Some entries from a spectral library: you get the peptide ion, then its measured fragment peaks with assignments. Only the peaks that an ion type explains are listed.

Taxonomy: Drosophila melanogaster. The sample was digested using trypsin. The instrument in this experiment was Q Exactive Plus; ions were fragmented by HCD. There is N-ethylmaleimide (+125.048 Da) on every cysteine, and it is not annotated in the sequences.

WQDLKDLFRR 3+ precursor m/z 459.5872
120.081(18) "immonium F"
159.092(100) "immonium W"
175.119(23) "y1"
296.190(52) "y4(2+)"
298.119(14) "b2-17"
453.911(57) "p-17(3+)"
474.293(34) "y7(2+)"
531.807(100) "y8(2+)"
586.831(13) "y9-18(2+)"
587.324(51) "y9-17(2+)"
595.836(50) "y9(2+)"
Posterior probability: 0.99

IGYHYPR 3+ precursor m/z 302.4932
70.066(3) "immonium P"
86.097(100) "immonium L/I"
110.072(16) "immonium H"
136.076(8) "immonium Y"
175.119(9) "y1"
272.172(10) "y2"
286.651(36) "y4(2+)"
358.151(5) "internal GYH"
368.183(3) "y5(2+)"
396.693(23) "y6(2+)"
435.235(13) "y3"
572.295(8) "y4"
Posterior probability: 0.99

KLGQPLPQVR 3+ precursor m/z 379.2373
84.045(1) "immonium Q-17"
84.082(4) "immonium K-17"
86.097(32) "immonium L/I"
158.092(1) "y1-17"
175.119(5) "y1"
214.137(2) "b4(2+)"
226.119(5) "internal QP"
250.153(11) "y4(2+)"
262.663(6) "b5(2+)"
274.188(2) "y2"
299.172(2) "internal LGQ"
325.187(1) "internal PQV"
402.246(3) "y3"
410.240(18) "b4-17"
427.267(41) "b4"
482.273(4) "y4-17"
499.299(100) "y4"
507.292(3) "b5-17"
524.320(18) "b5"
637.404(2) "b6"
Posterior probability: 0.99